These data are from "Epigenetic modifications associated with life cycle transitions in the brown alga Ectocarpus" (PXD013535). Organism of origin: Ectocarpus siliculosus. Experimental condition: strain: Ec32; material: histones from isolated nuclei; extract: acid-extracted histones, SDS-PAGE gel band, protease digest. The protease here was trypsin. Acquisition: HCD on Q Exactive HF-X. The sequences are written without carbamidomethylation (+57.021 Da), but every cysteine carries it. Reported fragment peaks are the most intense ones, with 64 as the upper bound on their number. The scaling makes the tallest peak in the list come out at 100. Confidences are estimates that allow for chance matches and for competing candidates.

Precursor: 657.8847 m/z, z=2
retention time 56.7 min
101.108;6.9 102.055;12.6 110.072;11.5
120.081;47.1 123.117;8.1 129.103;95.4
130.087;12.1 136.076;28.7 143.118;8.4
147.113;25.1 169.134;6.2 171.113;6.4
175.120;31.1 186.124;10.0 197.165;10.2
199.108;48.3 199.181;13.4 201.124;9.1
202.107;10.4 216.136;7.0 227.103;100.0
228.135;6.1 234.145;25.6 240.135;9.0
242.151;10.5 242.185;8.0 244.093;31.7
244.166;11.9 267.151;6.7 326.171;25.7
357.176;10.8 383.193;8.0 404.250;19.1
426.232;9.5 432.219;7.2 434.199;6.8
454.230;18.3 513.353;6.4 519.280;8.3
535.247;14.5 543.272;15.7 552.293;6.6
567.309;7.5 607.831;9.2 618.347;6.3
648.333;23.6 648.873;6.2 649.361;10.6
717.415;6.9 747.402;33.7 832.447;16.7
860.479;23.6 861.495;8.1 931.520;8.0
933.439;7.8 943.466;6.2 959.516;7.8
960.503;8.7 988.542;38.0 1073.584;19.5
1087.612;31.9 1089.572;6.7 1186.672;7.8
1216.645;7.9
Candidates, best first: {"KLLQDVVDGLSK": "near certain, 99%"}
Mods: none
Molecular formula: C58H103N15O19
Intensity explained: 25%
Cleavages seen: 10 of 11
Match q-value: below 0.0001
Order taken from the database: G9-L10
Ions assigned: {"101.108": "a1+", "129.103": "y1-H2O+", "130.087": "y1-NH3+", "147.113": "y1+", "216.136": "y2-H2O+", "234.145": "y2+", "242.185": "b2+", "404.250": "y4+", "519.280": "y5+", "618.347": "y6+", "717.415": "y7+", "832.447": "y8+", "960.503": "y9+", "1073.584": "y10+", "1186.672": "y11+"}